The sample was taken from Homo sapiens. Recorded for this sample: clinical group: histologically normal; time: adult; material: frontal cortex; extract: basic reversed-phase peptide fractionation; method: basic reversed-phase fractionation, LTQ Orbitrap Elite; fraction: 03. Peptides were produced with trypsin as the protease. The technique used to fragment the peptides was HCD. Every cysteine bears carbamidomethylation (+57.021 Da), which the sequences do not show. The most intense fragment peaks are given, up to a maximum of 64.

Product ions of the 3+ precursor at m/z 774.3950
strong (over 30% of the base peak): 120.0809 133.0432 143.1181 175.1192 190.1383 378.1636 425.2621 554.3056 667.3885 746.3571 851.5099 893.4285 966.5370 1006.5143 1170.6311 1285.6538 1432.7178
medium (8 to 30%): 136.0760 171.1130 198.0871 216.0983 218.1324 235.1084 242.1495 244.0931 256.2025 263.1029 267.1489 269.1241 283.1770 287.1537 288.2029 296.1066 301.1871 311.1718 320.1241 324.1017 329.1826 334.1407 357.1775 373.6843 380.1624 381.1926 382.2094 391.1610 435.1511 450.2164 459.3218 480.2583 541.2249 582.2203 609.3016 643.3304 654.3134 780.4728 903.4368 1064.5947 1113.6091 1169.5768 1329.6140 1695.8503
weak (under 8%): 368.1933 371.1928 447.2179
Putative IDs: {"AVGGTLQDFFN(+0.98)GFDALLEHIR": "90%"}
Modified residues: deamidation on N11
Molecular formula: C106H157N27O32
Theoretical neutral mass: 2320.1488 Da
Matched intensity: 56%
Backbone bonds with an ion: 13 of 20
Protein's organism: Homo sapiens
Measured neutral mass: 2320.163 Da
Order taken from the database: A1-V2, G3-F9
Peak annotations: {"175.1192": "y1", "288.2029": "y2", "425.2621": "y3", "554.3056": "y4", "667.3885": "y5", "780.4728": "y6", "851.5099": "y7", "966.5370": "y8", "1113.6091": "y9", "1170.6311": "y10", "1285.6538": "y11", "643.3304": "y11^2", "1432.7178": "y12", "171.1130": "b2", "903.4368": "y15-17^2", "368.1933": "b5-18", "143.1181": "a2", "198.0871": "GGT-18 internal", "216.0983": "GGT internal", "235.1084": "DF-28 internal", "242.1495": "LQ internal", "244.0931": "QD internal", "263.1029": "DF internal", "320.1241": "FN(+0.98)G internal", "329.1826": "GGTL internal", "334.1407": "FDA internal", "357.1775": "LQD internal", "391.1610": "QDF internal", "435.1511": "N(+0.98)GFD internal", "120.0809": "imm(F)"}